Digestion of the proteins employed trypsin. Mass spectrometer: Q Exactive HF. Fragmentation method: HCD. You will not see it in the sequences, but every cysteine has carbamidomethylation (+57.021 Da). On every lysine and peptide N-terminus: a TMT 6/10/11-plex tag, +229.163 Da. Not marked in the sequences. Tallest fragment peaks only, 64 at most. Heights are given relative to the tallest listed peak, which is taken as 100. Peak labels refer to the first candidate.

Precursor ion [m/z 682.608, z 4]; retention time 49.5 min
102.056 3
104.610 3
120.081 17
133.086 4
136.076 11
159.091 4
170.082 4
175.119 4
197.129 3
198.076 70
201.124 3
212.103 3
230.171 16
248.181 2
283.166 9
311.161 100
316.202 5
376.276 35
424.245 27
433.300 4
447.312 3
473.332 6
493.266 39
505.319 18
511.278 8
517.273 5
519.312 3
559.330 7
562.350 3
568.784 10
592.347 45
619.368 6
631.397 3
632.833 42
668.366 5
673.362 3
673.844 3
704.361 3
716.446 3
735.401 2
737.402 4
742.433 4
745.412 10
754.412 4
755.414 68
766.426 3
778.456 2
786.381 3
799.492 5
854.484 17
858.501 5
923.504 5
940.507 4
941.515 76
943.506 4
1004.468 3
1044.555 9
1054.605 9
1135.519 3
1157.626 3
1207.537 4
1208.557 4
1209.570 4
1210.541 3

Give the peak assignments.
376.276 (y1 +K) | 505.319 (y2 +E) | 619.368 (y3 +N) | 766.426 (y4 +F) | 704.361 (y11(2+)) | 559.330 (b3 +SLE) | 745.412 (b4 +W) | 858.501 (b5 +I) | 1044.555 (b7 +GE) | 1157.626 (b8 +I) | 102.056 (imm(E)) | 120.081 (imm(F)) | 136.076 (imm(Y)) | 159.091 (imm(W)) | 230.171 (cleaved tag)

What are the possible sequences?
* SLEWIGEIYPNSGATNFNEK, probability 99%

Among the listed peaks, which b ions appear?
b3, b4, b5, b7 and b8.